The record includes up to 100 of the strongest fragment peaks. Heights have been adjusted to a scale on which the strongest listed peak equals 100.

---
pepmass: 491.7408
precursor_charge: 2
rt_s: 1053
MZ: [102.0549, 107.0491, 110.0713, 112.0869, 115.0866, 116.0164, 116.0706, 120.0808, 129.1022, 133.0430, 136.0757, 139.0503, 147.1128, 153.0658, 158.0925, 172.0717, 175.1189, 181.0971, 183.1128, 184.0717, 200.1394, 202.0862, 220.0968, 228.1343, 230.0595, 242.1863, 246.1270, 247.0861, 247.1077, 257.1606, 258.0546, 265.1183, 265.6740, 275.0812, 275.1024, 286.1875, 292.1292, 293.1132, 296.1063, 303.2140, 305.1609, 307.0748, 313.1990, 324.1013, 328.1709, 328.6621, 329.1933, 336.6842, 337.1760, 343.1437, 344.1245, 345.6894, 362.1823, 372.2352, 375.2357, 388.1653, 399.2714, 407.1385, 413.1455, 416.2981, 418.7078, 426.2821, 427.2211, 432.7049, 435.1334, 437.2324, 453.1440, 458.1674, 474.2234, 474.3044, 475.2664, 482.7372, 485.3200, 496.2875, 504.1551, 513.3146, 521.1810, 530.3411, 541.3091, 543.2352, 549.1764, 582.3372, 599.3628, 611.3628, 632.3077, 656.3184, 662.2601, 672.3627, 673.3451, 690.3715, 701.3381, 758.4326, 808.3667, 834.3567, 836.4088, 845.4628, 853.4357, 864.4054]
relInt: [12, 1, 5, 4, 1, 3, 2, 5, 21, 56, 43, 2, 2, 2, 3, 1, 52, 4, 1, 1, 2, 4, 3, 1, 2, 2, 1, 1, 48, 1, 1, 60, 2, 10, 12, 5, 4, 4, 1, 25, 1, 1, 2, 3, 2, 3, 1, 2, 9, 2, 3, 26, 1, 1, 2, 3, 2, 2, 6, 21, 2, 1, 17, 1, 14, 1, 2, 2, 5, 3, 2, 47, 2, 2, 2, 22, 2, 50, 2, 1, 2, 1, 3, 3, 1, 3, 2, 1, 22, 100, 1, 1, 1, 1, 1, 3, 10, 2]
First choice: EYC[Carbamidomethyl]NLKR
How sure: near certain
Not ruled out: none
Mods: carbamidomethylation on C3 | Calculated monoisotopic mass: 981.4702 Da | Precursor error: -3.2 ppm | Intensity explained: 78% | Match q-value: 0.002 | Taxon: Mus musculus | Observed mass: 981.467 Da | Peptide ends: one end was not made by the enzyme | Order not shown by the fragments: none
Peaks accounted for: {"175.12": "y1", "303.21": "y2", "416.30": "y3", "530.34": "y4", "265.67": "y4++", "690.37": "y5", "345.69": "y5++", "853.44": "y6", "427.22": "y6++", "293.11": "b2", "453.14": "b3", "808.37": "b6", "158.09": "y1-NH3", "286.19": "y2-NH3", "399.27": "y3-NH3", "513.31": "y4-NH3", "257.16": "y4-NH3++", "673.35": "y5-NH3", "337.18": "y5-NH3++", "836.41": "y6-NH3", "418.71": "y6-NH3++", "275.10": "b2-H2O", "435.13": "b3-H2O", "549.18": "b4-H2O", "662.26": "b5-H2O", "102.05": "a1", "265.12": "a2", "482.74": "precursor-H2O++", "200.14": "int NL-CO", "228.13": "int NL", "242.19": "int LK", "247.09": "int C[Carbamidomethyl]N-CO", "275.08": "int C[Carbamidomethyl]N", "296.11": "int YC[Carbamidomethyl]-CO", "324.10": "int YC[Carbamidomethyl]", "388.17": "int C[Carbamidomethyl]NL", "112.09": "R-NH3 immonium", "133.04": "C(cam) immonium", "136.08": "Y immonium"}

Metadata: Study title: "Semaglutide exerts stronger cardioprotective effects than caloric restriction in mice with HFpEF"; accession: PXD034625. The material is from Mus musculus. Experimental condition: material: blood plasma. enzyme=trypsin. Fragmentation was done with HCD.